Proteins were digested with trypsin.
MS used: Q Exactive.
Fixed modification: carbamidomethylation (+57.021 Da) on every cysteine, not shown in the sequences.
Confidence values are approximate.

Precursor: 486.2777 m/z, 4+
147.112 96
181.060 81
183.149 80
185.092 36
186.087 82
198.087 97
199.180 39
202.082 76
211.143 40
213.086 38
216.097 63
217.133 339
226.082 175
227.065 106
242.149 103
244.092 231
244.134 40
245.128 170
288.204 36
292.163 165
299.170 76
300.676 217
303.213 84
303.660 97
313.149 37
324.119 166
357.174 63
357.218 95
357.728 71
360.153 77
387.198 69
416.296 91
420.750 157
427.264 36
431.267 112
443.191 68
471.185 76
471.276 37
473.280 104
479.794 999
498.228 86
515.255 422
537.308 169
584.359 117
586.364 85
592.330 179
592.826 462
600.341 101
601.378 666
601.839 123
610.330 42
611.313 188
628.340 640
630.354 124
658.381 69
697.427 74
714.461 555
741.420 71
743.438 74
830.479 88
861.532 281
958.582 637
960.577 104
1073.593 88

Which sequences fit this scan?
SNKGQLLQDPFLNALRK (99%)

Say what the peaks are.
{"147.11": "y1", "185.09": "int. DP-CO", "186.09": "int. GQ", "202.08": "b2", "213.09": "int. DP", "216.10": "int. QD-CO", "217.13": "int. PF-CO", "242.15": "int. QL", "244.09": "int. QD", "245.13": "int. PF", "299.17": "int. GQL", "303.21": "y2", "313.15": "b3-NH3", "357.17": "int. LQD", "360.15": "int. DPF", "387.20": "b4", "416.30": "y3", "427.26": "int. KGQL", "431.27": "y7++", "471.28": "y8-NH3++", "479.79": "y8++", "498.23": "b5-NH3", "515.26": "b5", "537.31": "y9++", "592.33": "y10-H2O++", "592.83": "y10-NH3++", "600.34": "a6", "601.38": "y5", "610.33": "b6-H2O", "611.31": "b6-NH3", "628.34": "b6", "697.43": "y6-NH3", "714.46": "y6", "741.42": "b7", "861.53": "y7", "958.58": "y8"}

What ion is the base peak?
At m/z 479.794: y8++, corresponding to the last 8 residues (PFLNALRK), charge 2+.